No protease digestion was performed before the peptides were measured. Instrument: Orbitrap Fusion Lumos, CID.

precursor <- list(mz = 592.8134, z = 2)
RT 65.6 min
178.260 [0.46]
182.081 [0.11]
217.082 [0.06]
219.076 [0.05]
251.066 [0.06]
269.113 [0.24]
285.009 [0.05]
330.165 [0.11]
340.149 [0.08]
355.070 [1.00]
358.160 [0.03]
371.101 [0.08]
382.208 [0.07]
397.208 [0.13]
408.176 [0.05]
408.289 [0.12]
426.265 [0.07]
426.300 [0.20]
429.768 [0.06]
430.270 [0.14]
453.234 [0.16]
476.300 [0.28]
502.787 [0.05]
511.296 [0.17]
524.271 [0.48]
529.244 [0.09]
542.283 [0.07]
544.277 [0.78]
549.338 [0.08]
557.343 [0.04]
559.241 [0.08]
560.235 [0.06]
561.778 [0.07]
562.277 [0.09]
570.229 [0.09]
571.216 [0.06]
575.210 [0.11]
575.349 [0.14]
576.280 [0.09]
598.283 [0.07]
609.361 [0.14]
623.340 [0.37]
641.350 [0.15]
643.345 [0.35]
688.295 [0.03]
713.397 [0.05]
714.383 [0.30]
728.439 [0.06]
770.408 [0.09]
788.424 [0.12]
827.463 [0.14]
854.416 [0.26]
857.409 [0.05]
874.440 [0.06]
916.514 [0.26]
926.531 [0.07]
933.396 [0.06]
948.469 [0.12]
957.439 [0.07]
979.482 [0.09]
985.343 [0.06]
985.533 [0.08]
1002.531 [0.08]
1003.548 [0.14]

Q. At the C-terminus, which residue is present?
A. The residue is tyrosine (Y).

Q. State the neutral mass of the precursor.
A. M = (m/z − 1.00728) × 2 = 1183.612 Da.

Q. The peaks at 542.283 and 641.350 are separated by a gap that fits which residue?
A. A difference of 99.067 is observed; it matches valine (V), residue mass 99.068.

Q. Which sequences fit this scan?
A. EEVLAVFKSY
Est. probability: 99%

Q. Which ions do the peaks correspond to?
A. 182.081 y1, 269.113 y2, 397.208 y3, 544.277 y4, 643.345 y5, 714.383 y6, 827.463 y7, 926.531 y8, 358.160 b3, 542.283 b5, 641.350 b6, 788.424 b7, 916.514 b8, 1003.548 b9, 340.149 b3-18, 453.234 b4-18, 524.271 b5-18, 623.340 b6-18, 770.408 b7-18, 985.533 b9-18, 330.165 a3

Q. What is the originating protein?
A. THO complex subunit 1 (THOC1, Q96FV9), residues 265 to 274.

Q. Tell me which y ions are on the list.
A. y1, y2, y3, y4, y5, y6, y7 and y8.

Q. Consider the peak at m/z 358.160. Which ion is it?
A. Ion: b3. m/z: 358.160. Corresponds to the first 3 residues (EEV), charge 1+.